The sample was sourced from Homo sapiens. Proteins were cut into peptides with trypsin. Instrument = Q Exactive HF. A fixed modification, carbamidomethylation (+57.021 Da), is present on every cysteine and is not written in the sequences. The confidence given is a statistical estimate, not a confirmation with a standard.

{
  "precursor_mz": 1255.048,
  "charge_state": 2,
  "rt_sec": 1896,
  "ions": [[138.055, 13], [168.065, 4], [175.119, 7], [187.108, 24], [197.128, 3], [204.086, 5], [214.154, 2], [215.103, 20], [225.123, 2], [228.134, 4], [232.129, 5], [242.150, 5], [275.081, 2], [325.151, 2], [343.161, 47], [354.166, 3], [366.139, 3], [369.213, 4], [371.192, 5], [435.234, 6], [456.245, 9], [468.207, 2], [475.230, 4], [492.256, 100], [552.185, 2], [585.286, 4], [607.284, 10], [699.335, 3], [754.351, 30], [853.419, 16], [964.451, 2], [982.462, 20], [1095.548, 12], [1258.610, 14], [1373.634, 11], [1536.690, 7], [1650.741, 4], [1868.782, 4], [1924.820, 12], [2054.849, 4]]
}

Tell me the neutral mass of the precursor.
Computed: 2508.081 Da. Method: (m/z − 1.00728) × 2.

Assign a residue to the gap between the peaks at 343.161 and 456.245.
The spacing comes out at 113.084. That corresponds to leucine or isoleucine (L/I), residue mass 113.084.

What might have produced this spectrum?
* DVQLEGGCNYDYIEVFDGPYR	very high

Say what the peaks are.
175.119 [y1]; 187.108 [a2]; 214.154 [internal-QL-CO]; 215.103 [b2]; 228.134 [internal-VQ]; 242.150 [internal-QL]; 275.081 [internal-CN]; 325.151 [b3-H2O]; 343.161 [b3]; 371.192 [internal-QLE]; 435.234 [y3]; 456.245 [b4]; 475.230 [y4-NH3]; 492.256 [y4]; 585.286 [b5]; 607.284 [y5]; 699.335 [b7]; 754.351 [y6]; 853.419 [y7]; 964.451 [y8-H2O]; 982.462 [y8]; 1095.548 [y9]; 1258.610 [y10]; 1373.634 [y11]; 1536.690 [y12]; 1650.741 [y13]; 1924.820 [y16]